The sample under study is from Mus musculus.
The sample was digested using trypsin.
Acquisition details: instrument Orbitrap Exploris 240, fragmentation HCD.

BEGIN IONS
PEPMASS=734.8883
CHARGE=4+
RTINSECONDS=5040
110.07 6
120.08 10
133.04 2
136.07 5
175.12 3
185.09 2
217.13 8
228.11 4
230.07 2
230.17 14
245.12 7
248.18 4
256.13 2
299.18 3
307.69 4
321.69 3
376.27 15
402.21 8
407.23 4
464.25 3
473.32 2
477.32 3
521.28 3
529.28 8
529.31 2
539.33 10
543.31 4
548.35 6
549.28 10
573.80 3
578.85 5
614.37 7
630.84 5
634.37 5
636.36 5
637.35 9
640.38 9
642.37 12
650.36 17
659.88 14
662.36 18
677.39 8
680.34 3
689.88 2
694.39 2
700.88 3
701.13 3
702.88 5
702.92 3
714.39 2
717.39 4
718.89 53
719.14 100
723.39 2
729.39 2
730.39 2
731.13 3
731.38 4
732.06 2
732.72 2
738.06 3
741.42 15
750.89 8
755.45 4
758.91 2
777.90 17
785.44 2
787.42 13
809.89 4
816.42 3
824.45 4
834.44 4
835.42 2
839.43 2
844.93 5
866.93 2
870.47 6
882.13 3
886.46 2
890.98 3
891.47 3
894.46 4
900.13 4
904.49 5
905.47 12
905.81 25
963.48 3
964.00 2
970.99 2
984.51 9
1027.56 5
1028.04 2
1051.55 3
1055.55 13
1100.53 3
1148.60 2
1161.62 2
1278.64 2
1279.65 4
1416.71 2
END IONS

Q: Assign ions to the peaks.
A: {"376.27": "y1+", "477.32": "y2+", "548.35": "y3+", "677.39": "y4+", "659.88": "y9++", "717.39": "y10++", "402.21": "b2+", "549.28": "b3+", "662.36": "b4+", "816.42": "b6+", "543.31": "b8++", "650.36": "b10++", "809.89": "b13++", "521.28": "a3+", "634.37": "a4+", "718.89": "parent-CH4SO++++", "730.39": "parent-H2O++++", "529.28": "LC(+57.02)VR internal", "120.08": "imm(F)", "133.04": "imm(C(cam))", "230.17": "cleaved tag", "719.14": "parent-CH4SO++++ isotope"}

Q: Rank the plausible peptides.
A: {"(+229.16)-GDFIPGLRVDGM(+15.99)DILC(+57.02)VREATK(+229.16)": "very high, 99%"}

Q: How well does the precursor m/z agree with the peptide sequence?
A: Expected m/z 734.8989; deviation -14.4 ppm.

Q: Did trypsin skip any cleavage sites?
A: 2: after R8 and R18.

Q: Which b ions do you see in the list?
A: b2, b3, b4, b6, b8, b10 and b13.